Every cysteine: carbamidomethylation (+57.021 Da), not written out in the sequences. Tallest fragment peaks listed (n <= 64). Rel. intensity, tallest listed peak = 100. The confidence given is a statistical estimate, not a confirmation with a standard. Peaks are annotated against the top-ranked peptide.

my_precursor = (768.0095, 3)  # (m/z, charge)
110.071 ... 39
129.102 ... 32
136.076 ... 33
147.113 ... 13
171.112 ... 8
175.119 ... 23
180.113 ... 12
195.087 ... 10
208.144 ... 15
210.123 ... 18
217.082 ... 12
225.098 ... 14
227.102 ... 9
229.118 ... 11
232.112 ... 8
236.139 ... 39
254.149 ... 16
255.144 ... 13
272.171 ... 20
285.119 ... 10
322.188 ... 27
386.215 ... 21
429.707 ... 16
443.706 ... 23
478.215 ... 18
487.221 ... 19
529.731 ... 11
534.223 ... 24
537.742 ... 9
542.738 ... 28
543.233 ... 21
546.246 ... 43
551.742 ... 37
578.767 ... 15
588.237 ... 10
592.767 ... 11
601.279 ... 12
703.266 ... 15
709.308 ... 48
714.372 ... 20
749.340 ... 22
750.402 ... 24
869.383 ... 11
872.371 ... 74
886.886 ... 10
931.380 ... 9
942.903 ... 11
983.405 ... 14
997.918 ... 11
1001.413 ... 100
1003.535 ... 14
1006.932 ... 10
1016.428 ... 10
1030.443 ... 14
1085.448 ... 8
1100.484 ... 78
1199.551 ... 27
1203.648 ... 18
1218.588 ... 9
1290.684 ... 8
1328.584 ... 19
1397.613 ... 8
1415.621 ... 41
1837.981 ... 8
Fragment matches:
- 110.071: imm H
- 136.076: imm Y
- 175.119: y1
- 195.087: internal GH
- 217.082: internal SE
- 225.098: internal HS
- 229.118: internal EV
- 254.149: b2-H2O
- 255.144: y2-NH3
- 272.171: y2
- 386.215: y3
- 543.233: b9-H2O^2+
- 546.246: y4
- 592.767: b10-H2O^2+
- 709.308: y5
- 869.383: b7-H2O
- 872.371: y6
- 886.886: y14^2+
- 942.903: y15-NH3^2+
- 983.405: y7-H2O
- 1001.413: y7
- 1085.448: b9-H2O
- 1100.484: y8
- 1199.551: y9
- 1328.584: y10
- 1397.613: y11-H2O
- 1415.621: y11
Possible sequences:
1. (+42.01)-TKEEYGHSEVVEYYCNPR: confident
Mods: acetylation on the N-terminus; Elemental formula: C100H144N26O35S

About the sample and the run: Biological source: Homo sapiens. The sample: clinical group: histologically normal; time: adult; material: ovary; extract: SDS-PAGE gel protein fractionation; method: gel fractionation, LTQ Orbitrap Elite; fraction: 06. The protease used was trypsin. Fragmentation: HCD.